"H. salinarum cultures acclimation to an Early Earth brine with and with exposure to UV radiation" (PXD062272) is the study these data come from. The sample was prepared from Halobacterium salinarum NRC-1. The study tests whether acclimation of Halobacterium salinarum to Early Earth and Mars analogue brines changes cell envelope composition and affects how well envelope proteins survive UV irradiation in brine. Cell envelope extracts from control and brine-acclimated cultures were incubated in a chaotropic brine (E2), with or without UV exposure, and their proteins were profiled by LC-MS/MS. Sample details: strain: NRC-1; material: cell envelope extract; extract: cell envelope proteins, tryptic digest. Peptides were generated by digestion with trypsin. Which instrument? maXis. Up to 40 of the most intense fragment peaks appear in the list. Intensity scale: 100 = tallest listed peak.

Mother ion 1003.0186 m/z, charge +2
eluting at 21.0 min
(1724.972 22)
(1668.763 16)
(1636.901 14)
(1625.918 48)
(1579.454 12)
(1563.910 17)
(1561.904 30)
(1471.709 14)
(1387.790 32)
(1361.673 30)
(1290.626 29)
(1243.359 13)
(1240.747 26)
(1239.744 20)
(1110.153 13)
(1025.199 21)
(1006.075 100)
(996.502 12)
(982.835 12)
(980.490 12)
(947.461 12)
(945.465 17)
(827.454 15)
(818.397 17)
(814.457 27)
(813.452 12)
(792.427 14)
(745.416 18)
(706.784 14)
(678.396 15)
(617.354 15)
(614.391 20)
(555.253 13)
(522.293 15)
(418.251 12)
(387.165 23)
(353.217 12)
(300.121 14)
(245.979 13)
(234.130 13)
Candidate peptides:
1) GIVVFQAPADFDGATLVER | 0.60
2) other | 0.40
Observed mass: 2004.023 Da
Assigned peaks: [(1361.673, "y13"), (1290.626, "y12"), (745.416, "y7"), (617.354, "y5"), (1471.709, "b15-H2O")]